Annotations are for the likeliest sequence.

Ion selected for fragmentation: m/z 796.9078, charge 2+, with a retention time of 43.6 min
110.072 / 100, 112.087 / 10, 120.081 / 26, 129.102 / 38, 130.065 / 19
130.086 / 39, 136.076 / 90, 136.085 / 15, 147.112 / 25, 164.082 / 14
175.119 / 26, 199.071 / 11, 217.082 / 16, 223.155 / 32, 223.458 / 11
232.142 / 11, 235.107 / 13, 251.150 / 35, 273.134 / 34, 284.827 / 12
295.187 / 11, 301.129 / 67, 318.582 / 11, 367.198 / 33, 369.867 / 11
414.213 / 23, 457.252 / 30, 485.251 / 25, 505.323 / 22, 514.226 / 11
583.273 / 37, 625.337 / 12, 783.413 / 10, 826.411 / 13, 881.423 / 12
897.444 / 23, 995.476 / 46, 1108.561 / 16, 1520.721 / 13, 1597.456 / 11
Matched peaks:
* 147.11 = y1
* 367.20 = y3
* 583.27 = y5
* 881.42 = y8
* 995.48 = y9
* 1108.56 = y10
* 485.25 = b4
* 826.41 = b7
* 897.44 = b8
* 129.10 = y1-H2O
* 130.09 = y1-NH3
* 457.25 = a4
* 199.07 = internal SE-H2O
* 217.08 = internal SE
* 223.16 = internal HL-CO
* 251.15 = internal HL
* 273.13 = internal YH-CO
* 301.13 = internal YH
* 414.21 = internal IYH
* 110.07 = imm. H
* 136.08 = imm. Y
First choice: AIYHLNNALSEGYK (firm)
Modifications: none
Chemical formula: C72H109N19O22
Theoretical neutral mass: 1591.7995 Da
Share of listed intensity explained: 73%
Protein match: Aspartokinase (BG04_1055, A0A0B6ADD9)
Protein positions: 22-35
Measured neutral mass: 1591.801 Da

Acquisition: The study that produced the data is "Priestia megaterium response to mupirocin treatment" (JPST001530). Sample organism: Priestia megaterium NBRC 15308 = ATCC 14581. The sample: strain: NBRC 15308 (ATCC 14581). Protease: trypsin. MS used: Q Exactive.